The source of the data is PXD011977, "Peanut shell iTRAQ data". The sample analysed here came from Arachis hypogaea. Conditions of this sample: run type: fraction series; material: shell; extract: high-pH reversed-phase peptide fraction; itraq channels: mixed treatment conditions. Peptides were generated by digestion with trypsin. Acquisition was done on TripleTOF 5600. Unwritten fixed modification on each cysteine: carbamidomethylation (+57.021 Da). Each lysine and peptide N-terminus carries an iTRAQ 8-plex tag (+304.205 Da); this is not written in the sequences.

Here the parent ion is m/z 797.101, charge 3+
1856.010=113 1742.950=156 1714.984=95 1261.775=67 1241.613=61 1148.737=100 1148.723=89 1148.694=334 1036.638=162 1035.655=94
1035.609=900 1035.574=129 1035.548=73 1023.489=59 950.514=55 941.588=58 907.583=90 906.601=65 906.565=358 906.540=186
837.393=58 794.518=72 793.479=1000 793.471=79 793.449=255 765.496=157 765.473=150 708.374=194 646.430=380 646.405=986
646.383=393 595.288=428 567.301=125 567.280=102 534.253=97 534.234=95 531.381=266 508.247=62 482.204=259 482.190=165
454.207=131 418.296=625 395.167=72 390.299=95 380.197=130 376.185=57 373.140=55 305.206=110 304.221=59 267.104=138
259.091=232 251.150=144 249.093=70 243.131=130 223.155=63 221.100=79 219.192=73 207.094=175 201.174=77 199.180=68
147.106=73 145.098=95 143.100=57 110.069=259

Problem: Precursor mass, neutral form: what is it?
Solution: The m/z less the proton mass (1.00728), all multiplied by 3, is 2388.281 Da.

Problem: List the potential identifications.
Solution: LIDFIELISQEHLPTETS
Certainty: high

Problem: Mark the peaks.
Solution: 110.07: imm(H), 207.09: y(2), 223.16: int(HL-CO), 251.15: int(HL), 376.19: int(IDF), 390.30: a(1), 395.17: int(QEH), 418.30: b(1), 531.38: b(2), 534.23: y(5), 646.41: b(3), 793.48: b(4), 906.57: b(5), 1023.49: y(9)-H2O, 1035.61: b(6), 1148.69: b(7), 1241.61: y(11), 1261.78: b(8), 1742.95: b(12), 1856.01: b(13)

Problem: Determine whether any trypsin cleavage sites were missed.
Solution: None present.

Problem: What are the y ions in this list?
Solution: y2, y5 and y11.

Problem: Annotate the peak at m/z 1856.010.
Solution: The ion at m/z 1856.010 is b(13), corresponding to the first 13 residues (LIDFIELISQEHL), charge 1+.

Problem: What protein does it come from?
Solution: Glycosyltransferase (Ahy_Scaffold1g107493, A0A444WVV9), residues 468 to 485.